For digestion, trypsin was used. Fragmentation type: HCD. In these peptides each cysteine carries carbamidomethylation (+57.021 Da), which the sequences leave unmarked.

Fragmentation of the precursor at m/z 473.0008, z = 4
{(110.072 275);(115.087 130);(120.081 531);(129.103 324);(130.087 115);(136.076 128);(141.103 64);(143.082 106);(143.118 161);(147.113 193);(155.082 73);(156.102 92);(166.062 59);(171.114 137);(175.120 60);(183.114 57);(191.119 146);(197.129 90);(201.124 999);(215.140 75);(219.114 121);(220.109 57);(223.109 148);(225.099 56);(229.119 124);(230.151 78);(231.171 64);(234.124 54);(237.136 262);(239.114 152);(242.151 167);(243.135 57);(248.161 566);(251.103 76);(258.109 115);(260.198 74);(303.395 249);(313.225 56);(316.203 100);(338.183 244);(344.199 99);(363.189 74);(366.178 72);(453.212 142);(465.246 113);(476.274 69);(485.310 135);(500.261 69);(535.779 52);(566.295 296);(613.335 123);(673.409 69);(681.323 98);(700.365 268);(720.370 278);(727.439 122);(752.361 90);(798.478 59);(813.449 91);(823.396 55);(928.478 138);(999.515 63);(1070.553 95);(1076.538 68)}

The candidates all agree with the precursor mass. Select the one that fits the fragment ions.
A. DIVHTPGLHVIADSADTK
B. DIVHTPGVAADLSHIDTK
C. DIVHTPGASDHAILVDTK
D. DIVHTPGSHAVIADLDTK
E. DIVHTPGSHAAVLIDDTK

B
How many b and y ions match? 7 for A, 18 for B, 7 for C, 8 for D and 7 for E.

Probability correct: 0.99
Fragment matches: 110.072 = immonium H, 115.087 = int. AA-CO, 129.103 = y1-H2O, 130.087 = y1-NH3, 143.082 = int. AA, 143.118 = int. VA-CO, 147.113 = y1, 155.082 = int. PG, 171.114 = int. VA, 201.124 = a2, 225.099 = int. SH, 229.119 = b2, 230.151 = y2-H2O, 234.124 = y6(3+), 237.136 = int. VH, 239.114 = int. HT, 242.151 = int. VAA, 248.161 = y2, 258.109 = int. AAD, 338.183 = int. VHT, 363.189 = y3, 366.178 = int. HID, 453.212 = int. DLSH, 465.246 = b4, 476.274 = y4, 500.261 = y9(2+), 535.779 = y10(2+), 566.295 = b5, 613.335 = y5, 700.365 = y6, 720.370 = b7, 813.449 = y7, 928.478 = y8, 999.515 = y9, 1070.553 = y10, 1076.538 = b11